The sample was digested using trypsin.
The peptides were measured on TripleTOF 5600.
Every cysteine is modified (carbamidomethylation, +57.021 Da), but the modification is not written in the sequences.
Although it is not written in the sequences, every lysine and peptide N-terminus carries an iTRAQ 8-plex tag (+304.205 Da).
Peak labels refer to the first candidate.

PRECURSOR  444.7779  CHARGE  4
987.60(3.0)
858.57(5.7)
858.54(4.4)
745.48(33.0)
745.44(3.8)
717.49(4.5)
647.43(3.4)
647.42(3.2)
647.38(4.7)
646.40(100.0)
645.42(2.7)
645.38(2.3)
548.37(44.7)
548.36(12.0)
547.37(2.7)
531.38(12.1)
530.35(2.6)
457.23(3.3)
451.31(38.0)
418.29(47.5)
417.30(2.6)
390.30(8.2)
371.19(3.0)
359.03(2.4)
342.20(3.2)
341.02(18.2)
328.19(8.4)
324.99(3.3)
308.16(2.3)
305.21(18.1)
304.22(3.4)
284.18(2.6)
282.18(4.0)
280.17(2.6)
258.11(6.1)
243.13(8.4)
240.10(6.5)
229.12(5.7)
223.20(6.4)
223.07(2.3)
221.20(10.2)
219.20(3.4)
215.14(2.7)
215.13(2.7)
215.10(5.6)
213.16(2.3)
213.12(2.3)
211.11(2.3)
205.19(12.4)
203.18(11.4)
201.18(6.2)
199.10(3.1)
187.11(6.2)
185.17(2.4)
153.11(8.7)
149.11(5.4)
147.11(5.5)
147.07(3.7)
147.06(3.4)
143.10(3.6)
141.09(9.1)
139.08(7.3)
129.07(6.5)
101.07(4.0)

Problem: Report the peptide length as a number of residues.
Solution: Residues: 10.

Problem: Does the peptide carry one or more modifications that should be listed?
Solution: No reportable modification.

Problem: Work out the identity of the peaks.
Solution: 646.40: b3; 418.29: b1; 548.37: y2; 451.31: y1; 745.48: b4; 305.21: tag ion; 531.38: b2; 243.13: int(LE); 328.19: int(LDV); 390.30: a1; 187.11: int(DV-CO); 258.11: int(EQ); 229.12: int(LD); 858.57: b5; 215.10: int(DV); 101.07: imm. Q; 457.23: int(DVLE); 342.20: int(VLE); 987.60: b6; 185.17: int(VL-CO); 213.16: int(VL)

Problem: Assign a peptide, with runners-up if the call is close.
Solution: ILDVLEQIPK
Reliability: 99%

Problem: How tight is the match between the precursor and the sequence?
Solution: A theoretical m/z of 444.7827 puts the error at -10.8 ppm.

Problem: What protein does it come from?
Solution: NADH dehydrogenase [ubiquinone] 1 alpha subcomplex subunit 5 (NDUFA5, A0ABI7W182), residues 31 to 40; the same sequence is also encoded elsewhere (other genes: 1).